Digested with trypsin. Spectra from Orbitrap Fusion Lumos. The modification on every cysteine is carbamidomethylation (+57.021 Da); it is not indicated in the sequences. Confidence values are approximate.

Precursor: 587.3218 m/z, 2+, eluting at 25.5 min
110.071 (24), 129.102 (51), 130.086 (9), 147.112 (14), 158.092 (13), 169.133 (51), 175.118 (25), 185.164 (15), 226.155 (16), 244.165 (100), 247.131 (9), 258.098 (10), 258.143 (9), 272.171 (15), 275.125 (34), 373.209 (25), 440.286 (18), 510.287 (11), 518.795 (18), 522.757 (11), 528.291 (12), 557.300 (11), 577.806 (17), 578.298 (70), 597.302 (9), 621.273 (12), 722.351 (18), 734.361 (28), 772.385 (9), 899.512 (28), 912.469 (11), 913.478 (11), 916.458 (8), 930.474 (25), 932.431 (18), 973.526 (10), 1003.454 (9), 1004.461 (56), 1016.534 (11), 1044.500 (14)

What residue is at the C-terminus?
Lysine (K).

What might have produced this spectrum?
#1 HHTSSAIPVPK, 99%

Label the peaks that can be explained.
ion	m/z
y1	147.112
y2	244.165
y4	440.286
y9	899.512
y10^2	518.795
b2	275.125
b6	621.273
b7	734.361
b9	930.474
y1-H2O	129.102
y1-NH3	130.086
y2-H2O	226.155
b9-H2O	912.469
a2	247.131
imm. H	110.071
b9-H2O M+1	913.478